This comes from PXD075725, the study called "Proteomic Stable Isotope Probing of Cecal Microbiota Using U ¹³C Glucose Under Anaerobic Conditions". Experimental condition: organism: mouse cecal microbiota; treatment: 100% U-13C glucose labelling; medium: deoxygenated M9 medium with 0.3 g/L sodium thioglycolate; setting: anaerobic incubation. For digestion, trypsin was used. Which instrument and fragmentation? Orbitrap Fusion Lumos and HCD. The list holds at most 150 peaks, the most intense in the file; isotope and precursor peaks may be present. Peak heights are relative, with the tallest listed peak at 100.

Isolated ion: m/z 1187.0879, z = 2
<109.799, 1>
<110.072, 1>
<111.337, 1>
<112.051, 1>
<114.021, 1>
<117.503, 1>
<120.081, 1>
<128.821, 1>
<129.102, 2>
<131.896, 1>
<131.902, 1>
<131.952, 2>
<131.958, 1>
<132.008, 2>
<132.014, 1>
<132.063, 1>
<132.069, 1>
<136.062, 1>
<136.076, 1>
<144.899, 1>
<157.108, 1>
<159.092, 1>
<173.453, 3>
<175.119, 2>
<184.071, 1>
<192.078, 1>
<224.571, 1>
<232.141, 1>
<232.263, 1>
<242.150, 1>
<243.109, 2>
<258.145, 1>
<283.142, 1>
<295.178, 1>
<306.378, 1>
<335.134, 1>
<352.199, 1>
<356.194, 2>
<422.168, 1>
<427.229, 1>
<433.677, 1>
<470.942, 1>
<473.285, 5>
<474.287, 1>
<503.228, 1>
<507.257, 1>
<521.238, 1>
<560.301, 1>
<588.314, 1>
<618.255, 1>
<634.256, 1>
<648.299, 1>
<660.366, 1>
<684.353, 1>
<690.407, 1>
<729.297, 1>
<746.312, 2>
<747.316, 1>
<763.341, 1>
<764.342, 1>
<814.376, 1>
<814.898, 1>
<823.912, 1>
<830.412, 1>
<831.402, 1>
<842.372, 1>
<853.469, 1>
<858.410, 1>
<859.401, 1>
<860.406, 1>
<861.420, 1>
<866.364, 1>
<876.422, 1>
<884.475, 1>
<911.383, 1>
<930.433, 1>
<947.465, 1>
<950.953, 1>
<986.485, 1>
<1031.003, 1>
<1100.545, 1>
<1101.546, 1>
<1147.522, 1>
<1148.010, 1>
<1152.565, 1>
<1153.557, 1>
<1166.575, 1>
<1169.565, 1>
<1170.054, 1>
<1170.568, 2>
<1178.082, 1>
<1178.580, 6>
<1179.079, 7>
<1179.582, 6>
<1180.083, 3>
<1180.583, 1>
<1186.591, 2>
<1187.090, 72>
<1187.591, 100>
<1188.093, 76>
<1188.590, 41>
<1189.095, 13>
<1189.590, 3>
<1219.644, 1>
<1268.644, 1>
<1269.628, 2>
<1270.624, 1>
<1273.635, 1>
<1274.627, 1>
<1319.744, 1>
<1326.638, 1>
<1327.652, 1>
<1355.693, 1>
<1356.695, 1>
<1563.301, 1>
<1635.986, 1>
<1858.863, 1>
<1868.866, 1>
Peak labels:
mz,ion
175.119,y1 +R
232.141,y2 +G
473.285,y4 +IQ
588.314,y5 +D
830.412,y7 +QN
1100.545,y10 +AAQ
1326.638,y12 +PE
884.475,b7
1273.635,b10 +YPE
950.953,b16++
157.108,y1-H2O
814.898,y14-NH3++
1178.082,precursor-H2O++
1178.580,precursor-NH3++
1187.090,precursor++
136.076,Imm-Y
159.092,Imm-W
474.287,y4 13C
1101.546,y10 13C
1179.079,precursor-NH3++ 13C
1179.582,precursor-NH3++ 13C2
1180.083,precursor-NH3++ 13C3
1187.591,precursor++ 13C
1188.093,precursor++ 13C2
1188.590,precursor++ 13C3
1327.652,y12 13C
Candidates, best first:
1. WLSNNIRYPEAAQQNDIQGR 0.90
PTMs: none; Chemical formula: C102H157N33O33; Theoretical neutral mass: 2372.1622 Da; Share of listed intensity explained: 78%; Backbone bonds with an ion: 8 of 19; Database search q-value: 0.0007; Measured neutral mass: 2372.161 Da; Order not fixed by the main ion series: W1-R7, P9-E10, A11-Q13, Q14-N15, I17-Q18